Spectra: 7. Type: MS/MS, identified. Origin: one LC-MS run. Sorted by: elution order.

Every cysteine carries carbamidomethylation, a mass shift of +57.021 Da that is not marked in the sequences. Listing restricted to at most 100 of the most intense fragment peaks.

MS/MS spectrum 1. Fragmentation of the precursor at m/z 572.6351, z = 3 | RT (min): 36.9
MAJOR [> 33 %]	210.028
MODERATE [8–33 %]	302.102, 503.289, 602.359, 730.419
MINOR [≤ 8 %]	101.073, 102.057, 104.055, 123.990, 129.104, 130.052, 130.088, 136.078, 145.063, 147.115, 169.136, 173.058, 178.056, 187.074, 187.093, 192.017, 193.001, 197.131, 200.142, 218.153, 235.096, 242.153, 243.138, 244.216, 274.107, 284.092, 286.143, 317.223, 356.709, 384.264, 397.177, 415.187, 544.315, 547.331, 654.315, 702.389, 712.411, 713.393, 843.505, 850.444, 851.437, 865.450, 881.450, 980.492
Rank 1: KLAAYSTDYENQIAK as its M+1 isotope
Reliability: 0.90
Annotated peaks: 147.115 (y1), 218.153 (y2), 702.389 (y6), 865.450 (y7), 980.492 (y8), 384.264 (b4), 547.331 (b5), 850.444 (b8), 129.104 (y1-H2O), 130.088 (y1-NH3), 200.142 (y2-H2O), 101.073 (imm Q), 102.057 (imm E), 136.078 (imm Y)

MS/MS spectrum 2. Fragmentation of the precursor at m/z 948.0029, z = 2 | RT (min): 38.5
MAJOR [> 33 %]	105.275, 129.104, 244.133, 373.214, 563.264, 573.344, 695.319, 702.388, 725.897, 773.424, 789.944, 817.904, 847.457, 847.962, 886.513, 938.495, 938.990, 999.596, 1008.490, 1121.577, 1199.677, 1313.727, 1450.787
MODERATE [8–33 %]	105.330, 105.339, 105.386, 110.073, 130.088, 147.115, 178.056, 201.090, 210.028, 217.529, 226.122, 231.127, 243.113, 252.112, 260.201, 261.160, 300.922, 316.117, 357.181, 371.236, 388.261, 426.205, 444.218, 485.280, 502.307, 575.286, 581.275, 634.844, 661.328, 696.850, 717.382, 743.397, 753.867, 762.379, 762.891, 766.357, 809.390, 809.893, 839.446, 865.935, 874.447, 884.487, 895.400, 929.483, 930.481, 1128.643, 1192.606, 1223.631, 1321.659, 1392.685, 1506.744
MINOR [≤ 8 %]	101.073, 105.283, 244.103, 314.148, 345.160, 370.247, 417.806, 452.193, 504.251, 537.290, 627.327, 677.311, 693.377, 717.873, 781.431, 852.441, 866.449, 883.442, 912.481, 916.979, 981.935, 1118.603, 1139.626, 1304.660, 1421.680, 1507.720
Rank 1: AEDKHNAEILAEANQLK as its M+1 isotope
Reliability: 0.99
Annotated peaks: 147.115 (y1), 260.201 (y2), 388.261 (y3), 502.307 (y4), 573.344 (y5), 702.388 (y6), 773.424 (y7), 886.513 (y8), 999.596 (y9), 1128.643 (y10), 1199.677 (y11), 1313.727 (y12), 1450.787 (y13), 725.897 (y13++), 789.944 (y14++), 847.457 (y15++), 201.090 (b2), 316.117 (b3), 444.218 (b4), 581.275 (b5), 695.319 (b6), 766.357 (b7), 895.400 (b8), 1008.490 (b9), 1121.577 (b10), 1192.606 (b11), 1321.659 (b12), 661.328 (b12++), 1392.685 (b13), 696.850 (b13++), 1506.744 (b14), 753.867 (b14++), 817.904 (b15++), 874.447 (b16++), 129.104 (y1-H2O), 130.088 (y1-NH3), 370.247 (y3-H2O), 371.236 (y3-NH3), 485.280 (y4-NH3), 717.382 (y13-NH3++), 781.431 (y14-NH3++), 426.205 (b4-H2O), 563.264 (b5-H2O), 677.311 (b6-H2O), 809.390 (b15-NH3++), 865.935 (b16-NH3++), 938.495 (precursor-H2O++), 938.990 (precursor-NH3++), 243.113 (internal-NQ), 244.133 (internal-DK), 252.112 (internal-HN), 314.148 (internal-ANQ), 452.193 (internal-HNAE), 101.073 (imm Q), 110.073 (imm H), 809.893 (b15-NH3++ iso1), 847.962 (y15++ iso1)

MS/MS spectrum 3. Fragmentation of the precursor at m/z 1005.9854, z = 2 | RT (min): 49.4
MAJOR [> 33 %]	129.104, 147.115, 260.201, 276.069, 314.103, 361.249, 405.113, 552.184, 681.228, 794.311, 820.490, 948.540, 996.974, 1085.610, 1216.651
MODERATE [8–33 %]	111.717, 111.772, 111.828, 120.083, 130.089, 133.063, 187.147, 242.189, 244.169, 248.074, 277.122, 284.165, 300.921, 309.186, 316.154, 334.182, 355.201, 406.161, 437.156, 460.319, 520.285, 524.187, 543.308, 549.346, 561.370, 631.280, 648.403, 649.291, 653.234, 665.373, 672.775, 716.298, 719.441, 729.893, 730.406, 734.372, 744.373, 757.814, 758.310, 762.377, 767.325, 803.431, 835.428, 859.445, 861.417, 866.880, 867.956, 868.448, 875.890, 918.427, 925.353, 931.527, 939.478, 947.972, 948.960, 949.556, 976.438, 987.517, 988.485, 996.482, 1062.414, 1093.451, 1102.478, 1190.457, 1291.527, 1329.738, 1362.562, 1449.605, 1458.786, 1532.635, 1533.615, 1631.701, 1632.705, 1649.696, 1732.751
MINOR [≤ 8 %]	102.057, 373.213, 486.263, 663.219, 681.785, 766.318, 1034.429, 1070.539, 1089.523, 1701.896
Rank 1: DCEFEIMHQTASTVTLK as its M+1 isotope
Reliability: 0.99
Annotated peaks: 147.115 (y1), 260.201 (y2), 361.249 (y3), 460.319 (y4), 561.370 (y5), 648.403 (y6), 719.441 (y7), 820.490 (y8), 948.540 (y9), 1085.610 (y10), 543.308 (y10++), 1216.651 (y11), 1329.738 (y12), 665.373 (y12++), 1458.786 (y13), 729.893 (y13++), 803.431 (y14++), 867.956 (y15++), 947.972 (y16++), 276.069 (b2), 405.113 (b3), 552.184 (b4), 681.228 (b5), 794.311 (b6), 925.353 (b7), 1062.414 (b8), 1291.527 (b10), 1362.562 (b11), 681.785 (b11++), 1449.605 (b12), 875.890 (b15++), 129.104 (y1-H2O), 130.089 (y1-NH3), 242.189 (y2-H2O), 931.527 (y9-NH3), 859.445 (y15-NH3++), 663.219 (b5-H2O), 672.775 (b11-H2O++), 716.298 (b12-H2O++), 1532.635 (b13-H2O), 1533.615 (b13-NH3), 1631.701 (b14-H2O), 1632.705 (b14-NH3), 1732.751 (b15-H2O), 866.880 (b15-H2O++), 248.074 (a2), 524.187 (a4), 653.234 (a5), 766.318 (a6), 996.482 (precursor-H2O++), 996.974 (precursor-NH3++), 277.122 (internal-EF), 437.156 (internal-CEF), 102.057 (imm E), 120.083 (imm F), 767.325 (a6 iso1)

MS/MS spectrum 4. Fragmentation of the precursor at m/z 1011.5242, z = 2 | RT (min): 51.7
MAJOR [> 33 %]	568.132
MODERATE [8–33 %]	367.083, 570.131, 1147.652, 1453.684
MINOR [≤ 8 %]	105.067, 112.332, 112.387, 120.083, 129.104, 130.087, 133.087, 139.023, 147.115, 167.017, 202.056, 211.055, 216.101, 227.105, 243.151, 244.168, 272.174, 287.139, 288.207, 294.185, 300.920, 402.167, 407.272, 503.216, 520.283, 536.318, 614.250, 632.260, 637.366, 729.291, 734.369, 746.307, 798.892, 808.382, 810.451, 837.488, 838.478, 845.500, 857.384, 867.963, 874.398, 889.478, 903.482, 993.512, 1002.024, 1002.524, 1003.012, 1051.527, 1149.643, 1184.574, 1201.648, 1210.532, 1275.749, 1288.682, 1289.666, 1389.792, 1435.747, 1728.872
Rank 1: SQADTENKPNVSLTELFK as its M+1 isotope
Reliability: 0.99
Annotated peaks: 147.115 (y1), 294.185 (y2), 407.272 (y3), 536.318 (y4), 637.366 (y5), 837.488 (y7), 1147.652 (y10), 1275.749 (y11), 1389.792 (y12), 810.451 (y14++), 867.963 (y15++), 903.482 (y16++), 216.101 (b2), 287.139 (b3), 402.167 (b4), 503.216 (b5), 632.260 (b6), 746.307 (b7), 874.398 (b8), 1184.574 (b11), 129.104 (y1-H2O), 130.087 (y1-NH3), 614.250 (b6-H2O), 857.384 (b8-NH3), 734.369 (b14-H2O++), 798.892 (b15-H2O++), 1002.024 (precursor-H2O++), 1002.524 (precursor-NH3++), 120.083 (imm F)

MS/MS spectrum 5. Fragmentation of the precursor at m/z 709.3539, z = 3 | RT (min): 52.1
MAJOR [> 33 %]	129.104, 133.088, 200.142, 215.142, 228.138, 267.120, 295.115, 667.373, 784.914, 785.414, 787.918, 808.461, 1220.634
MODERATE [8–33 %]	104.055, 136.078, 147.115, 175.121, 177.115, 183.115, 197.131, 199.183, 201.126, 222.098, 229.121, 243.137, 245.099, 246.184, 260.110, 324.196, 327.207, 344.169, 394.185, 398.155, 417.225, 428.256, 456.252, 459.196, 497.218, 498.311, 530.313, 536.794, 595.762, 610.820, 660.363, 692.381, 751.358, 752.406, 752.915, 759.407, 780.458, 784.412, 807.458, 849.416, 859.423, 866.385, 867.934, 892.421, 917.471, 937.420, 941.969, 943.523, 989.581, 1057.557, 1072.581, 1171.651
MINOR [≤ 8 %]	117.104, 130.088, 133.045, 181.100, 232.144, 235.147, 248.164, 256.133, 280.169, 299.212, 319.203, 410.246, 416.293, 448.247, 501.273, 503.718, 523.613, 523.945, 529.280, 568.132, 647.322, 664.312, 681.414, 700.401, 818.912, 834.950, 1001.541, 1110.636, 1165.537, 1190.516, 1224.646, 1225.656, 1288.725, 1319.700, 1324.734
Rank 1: EIVM(ox)ETIKDLADSSEEATK as its M+1 isotope
Reliability: 0.90
Annotated peaks: 147.115 (y1), 248.164 (y2), 319.203 (y3), 448.247 (y4), 751.358 (y7), 866.385 (y8), 937.420 (y9), 1165.537 (y11), 647.322 (y12++), 818.912 (y15++), 892.421 (y16++), 941.969 (y17++), 243.137 (b2), 129.104 (y1-H2O), 130.088 (y1-NH3), 324.196 (b3-H2O), 529.280 (b9-H2O++), 215.142 (a2), 104.055 (imm M)

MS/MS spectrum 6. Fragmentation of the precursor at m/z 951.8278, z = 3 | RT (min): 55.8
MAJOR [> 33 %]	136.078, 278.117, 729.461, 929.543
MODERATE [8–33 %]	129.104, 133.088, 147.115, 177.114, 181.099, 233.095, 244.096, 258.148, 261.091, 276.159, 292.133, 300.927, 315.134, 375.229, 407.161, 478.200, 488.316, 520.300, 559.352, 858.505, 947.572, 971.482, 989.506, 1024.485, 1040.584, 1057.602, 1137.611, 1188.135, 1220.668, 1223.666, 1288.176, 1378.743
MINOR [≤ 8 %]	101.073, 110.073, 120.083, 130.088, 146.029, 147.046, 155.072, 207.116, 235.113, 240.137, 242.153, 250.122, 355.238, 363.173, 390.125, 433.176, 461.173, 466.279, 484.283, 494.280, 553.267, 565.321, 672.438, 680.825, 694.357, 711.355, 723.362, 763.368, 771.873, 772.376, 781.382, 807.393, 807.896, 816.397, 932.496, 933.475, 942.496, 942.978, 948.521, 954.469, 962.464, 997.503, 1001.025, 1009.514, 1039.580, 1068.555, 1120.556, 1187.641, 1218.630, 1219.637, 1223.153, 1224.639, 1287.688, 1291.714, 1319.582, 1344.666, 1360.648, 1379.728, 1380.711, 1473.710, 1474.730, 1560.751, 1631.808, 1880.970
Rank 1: YNEATALAHPYEISAYQAEGLALVEK as its M+2 isotope
Reliability: 0.99
Annotated peaks: 147.115 (y1), 276.159 (y2), 375.229 (y3), 488.316 (y4), 559.352 (y5), 672.438 (y6), 729.461 (y7), 858.505 (y8), 929.543 (y9), 1057.602 (y10), 1220.668 (y11), 1291.714 (y12), 1378.743 (y13), 1880.970 (y17), 1187.641 (y22++), 1223.153 (y23++), 1287.688 (y24++), 278.117 (b2), 407.161 (b3), 478.200 (b4), 763.368 (b7), 971.482 (b9), 1360.648 (b12), 680.825 (b12++), 1473.710 (b13), 1560.751 (b14), 1631.808 (b15), 816.397 (b15++), 129.104 (y1-H2O), 130.088 (y1-NH3), 258.148 (y2-H2O), 1040.584 (y10-NH3), 520.300 (y10-H2O++), 932.496 (y17-NH3++), 1001.025 (y18-NH3++), 261.091 (b2-NH3), 461.173 (b4-NH3), 771.873 (b14-H2O++), 772.376 (b14-NH3++), 807.393 (b15-H2O++), 807.896 (b15-NH3++), 1344.666 (b25-NH3++), 250.122 (a2), 207.116 (internal-AY-CO), 235.113 (internal-AY), 242.153 (internal-GLA), 244.096 (internal-NE), 292.133 (internal-YQ), 315.134 (internal-NEA), 355.238 (internal-GLAL), 363.173 (internal-AYQ), 101.073 (imm Q), 110.073 (imm H), 136.078 (imm Y), 1188.135 (y22++ iso1)

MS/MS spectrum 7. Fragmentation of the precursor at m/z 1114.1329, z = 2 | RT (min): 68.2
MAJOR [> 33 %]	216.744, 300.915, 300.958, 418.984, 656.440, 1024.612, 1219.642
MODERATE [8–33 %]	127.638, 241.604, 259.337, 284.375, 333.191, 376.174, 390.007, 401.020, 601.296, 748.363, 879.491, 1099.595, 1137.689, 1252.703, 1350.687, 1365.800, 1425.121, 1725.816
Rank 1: LTADEAFLLDLPVGDPSLIVK as its M+1 isotope
Reliability: 0.90
Annotated peaks: 656.440 (y6), 1024.612 (y10), 1137.689 (y11), 1252.703 (y12), 1365.800 (y13), 748.363 (b7)

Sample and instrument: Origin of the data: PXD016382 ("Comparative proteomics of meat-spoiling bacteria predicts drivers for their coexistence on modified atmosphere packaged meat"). Sample conditions: material: bacterial cells; medium: meat simulation medium; time: exponential growth phase. The protein sample was treated with trypsin for digestion. Fragmentation: HCD; instrument: Q Exactive HF-X.